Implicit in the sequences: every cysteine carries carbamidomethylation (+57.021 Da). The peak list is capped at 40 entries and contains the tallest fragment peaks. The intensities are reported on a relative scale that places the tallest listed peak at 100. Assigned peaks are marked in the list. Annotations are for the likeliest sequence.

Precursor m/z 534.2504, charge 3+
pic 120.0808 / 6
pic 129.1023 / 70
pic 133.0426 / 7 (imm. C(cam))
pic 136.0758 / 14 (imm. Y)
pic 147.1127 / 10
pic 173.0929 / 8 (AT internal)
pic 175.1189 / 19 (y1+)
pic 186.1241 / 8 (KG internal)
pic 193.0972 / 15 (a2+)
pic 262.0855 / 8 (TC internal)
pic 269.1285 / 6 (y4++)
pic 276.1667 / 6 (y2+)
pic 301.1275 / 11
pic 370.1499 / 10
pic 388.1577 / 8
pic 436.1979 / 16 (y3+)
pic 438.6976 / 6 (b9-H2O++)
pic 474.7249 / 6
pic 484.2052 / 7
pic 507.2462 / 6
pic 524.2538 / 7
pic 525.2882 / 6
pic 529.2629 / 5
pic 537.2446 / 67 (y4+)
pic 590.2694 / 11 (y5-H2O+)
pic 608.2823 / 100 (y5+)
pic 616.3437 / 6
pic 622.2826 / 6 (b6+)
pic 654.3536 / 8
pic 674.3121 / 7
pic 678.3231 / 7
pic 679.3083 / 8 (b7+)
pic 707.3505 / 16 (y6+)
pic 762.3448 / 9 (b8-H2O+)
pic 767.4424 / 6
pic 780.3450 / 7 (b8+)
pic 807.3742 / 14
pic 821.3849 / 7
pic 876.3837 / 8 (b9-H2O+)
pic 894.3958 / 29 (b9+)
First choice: GYKGTDGTNVATCTR, 99%
Chemical formula: C64H105N21O25S
Calculated mass: 1599.7311 Da
Error: -1.1 ppm
Matched intensity: 64%
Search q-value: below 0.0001
Precursor neutral mass: 1599.729 Da
Order not shown by the fragments: G1-D6

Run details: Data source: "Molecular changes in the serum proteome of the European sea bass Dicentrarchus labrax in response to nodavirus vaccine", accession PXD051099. Taxon: Dicentrarchus labrax. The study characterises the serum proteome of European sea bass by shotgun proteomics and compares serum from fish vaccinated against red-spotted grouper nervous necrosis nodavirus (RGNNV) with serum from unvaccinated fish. Enzymatic digestion was performed using trypsin. The peptides were measured on Orbitrap Exploris 480.